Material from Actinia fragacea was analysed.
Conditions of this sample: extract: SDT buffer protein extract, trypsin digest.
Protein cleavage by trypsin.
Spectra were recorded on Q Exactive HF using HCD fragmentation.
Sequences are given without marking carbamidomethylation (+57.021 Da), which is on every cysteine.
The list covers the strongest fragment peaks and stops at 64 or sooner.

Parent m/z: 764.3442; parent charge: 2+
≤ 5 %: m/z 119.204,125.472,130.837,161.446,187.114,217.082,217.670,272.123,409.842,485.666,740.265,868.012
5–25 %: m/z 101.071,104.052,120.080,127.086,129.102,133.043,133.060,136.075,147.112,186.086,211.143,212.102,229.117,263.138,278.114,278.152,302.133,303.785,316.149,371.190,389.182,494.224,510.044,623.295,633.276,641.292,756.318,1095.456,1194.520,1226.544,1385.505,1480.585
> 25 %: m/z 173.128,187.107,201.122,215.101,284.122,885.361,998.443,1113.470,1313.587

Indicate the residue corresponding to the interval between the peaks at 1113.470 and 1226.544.
The gap comes to 113.074. The residue that fits is leucine or isoleucine (L/I), residue mass 113.084.

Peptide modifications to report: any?
The answer is no.

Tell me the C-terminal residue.
K (lysine).

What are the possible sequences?
DVSLDLEDFSEMK
Certainty: 99%

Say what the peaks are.
104.052 (immonium M) | 120.080 (immonium F) | 129.102 (y1-H2O) | 147.112 (y1) | 173.128 (int SL-CO) | 187.107 (a2) | 201.122 (int SL) | 215.101 (b2) | 217.082 (int SE) | 229.117 (int LD) | 278.152 (y2) | 284.122 (b3-H2O) | 302.133 (b3) | 316.149 (int SLD) | 389.182 (y3-H2O) | 494.224 (y4) | 641.292 (y5) | 756.318 (y6) | 885.361 (y7) | 998.443 (y8) | 1095.456 (y9-H2O) | 1113.470 (y9) | 1226.544 (y10) | 1313.587 (y11)

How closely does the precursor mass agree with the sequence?
The expected m/z is 764.3478, making the error -4.7 ppm.

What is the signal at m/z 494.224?
m/z 494.224, ion y4, the last 4 residues (SEMK), charge 1+.

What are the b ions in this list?
b2 and b3.